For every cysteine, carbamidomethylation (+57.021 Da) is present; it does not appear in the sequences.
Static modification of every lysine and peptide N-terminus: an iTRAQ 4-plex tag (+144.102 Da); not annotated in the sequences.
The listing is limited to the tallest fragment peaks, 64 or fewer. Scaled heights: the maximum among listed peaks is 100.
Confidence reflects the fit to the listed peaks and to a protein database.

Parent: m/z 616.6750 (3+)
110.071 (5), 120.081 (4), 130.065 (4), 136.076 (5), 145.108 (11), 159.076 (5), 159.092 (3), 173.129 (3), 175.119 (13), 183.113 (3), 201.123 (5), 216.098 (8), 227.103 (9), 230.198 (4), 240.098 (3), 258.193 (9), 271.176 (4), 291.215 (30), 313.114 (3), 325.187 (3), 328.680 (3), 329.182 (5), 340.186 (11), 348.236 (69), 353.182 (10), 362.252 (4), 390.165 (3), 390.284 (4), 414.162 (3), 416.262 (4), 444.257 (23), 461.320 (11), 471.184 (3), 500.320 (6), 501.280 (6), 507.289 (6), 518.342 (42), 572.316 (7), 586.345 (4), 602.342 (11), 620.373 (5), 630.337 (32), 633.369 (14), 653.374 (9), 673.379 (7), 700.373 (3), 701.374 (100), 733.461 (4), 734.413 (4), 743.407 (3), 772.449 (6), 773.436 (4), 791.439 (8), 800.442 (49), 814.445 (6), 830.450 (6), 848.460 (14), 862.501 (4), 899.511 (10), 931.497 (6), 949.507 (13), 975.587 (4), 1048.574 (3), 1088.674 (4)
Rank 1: LGEWAVVTGGTDGIGK
P(correct): 99%
Modified residues: only the fixed ones
Mass error: -0.0 ppm
Share of listed intensity explained: 75%
Cleavages seen: 14 of 15
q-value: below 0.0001
Observed mass: 1847.003 Da
Fragment matches:
  701.374 b5
  348.236 y2
  800.442 b6
  518.342 y4
  630.337 b4
  291.215 y1
  444.257 b3
  848.460 y8
  633.369 y5
  949.507 y9
  145.108 tag ion
  461.320 y3
  602.342 a4
  899.511 b7
  258.193 b1
  791.439 y7
  216.098 int TGG
  673.379 a5
  830.450 y8-H2O
  772.449 a6
  931.497 y9-H2O
  159.076 int TG
  201.123 int VT
  734.413 y6
  230.198 a1
  416.262 a3
  183.113 int VT-H2O
  159.092 immonium W
  173.129 int VT-CO
  1048.574 y10

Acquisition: The specimen is from Mus musculus. Conditions of this sample: material: sperm; itraq mix: Cmtm4 knockout and wild type. The protein sample was treated with trypsin for digestion. Acquisition was done on Q Exactive.